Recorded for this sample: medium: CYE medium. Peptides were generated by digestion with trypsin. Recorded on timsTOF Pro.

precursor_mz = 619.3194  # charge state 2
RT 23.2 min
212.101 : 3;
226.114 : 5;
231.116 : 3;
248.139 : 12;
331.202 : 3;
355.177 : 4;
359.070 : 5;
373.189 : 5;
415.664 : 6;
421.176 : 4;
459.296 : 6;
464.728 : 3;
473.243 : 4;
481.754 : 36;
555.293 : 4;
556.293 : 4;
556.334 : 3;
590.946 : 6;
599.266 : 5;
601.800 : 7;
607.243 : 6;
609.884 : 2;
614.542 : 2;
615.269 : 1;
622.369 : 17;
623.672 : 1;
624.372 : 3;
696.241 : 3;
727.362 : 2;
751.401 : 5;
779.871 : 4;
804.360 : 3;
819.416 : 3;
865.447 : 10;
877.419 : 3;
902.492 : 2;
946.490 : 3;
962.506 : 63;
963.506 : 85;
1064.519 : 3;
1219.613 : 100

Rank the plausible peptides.
QFPNEYKGVR
Probability: 99%

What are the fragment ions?
248.139 [a2]; 355.177 [b3-H2O]; 373.189 [b3]; 459.296 [y4]; 473.243 [y8-NH3^2+]; 481.754 [y8^2+]; 555.293 [y9^2+]; 622.369 [y5]; 751.401 [y6]; 865.447 [y7]; 962.506 [y8]